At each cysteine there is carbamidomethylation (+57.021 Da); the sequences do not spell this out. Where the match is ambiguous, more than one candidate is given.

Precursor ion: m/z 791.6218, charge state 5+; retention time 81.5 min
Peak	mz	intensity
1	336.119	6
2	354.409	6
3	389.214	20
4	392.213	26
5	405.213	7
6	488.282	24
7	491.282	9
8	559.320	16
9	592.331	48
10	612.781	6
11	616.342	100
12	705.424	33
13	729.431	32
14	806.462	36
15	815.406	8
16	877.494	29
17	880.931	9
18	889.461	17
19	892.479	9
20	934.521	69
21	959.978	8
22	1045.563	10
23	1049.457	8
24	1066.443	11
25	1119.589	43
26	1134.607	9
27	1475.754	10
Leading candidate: LVTYQTDALGQPVHQILVEAATDIDKELYLGAVVDR
Match probability: 60%
Other possibilities: none close
Measured neutral mass: 3953.073 Da
Interpreted peaks: 389.214: y3 | 405.213: internal YLGA | 488.282: y4 | 559.320: y5 | 616.342: y6 | 729.431: y7 | 889.461: y16(2+) | 892.479: y8 | 1134.607: y10

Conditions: Peptides were generated by digestion with trypsin. These are HCD spectra acquired on Q Exactive HF.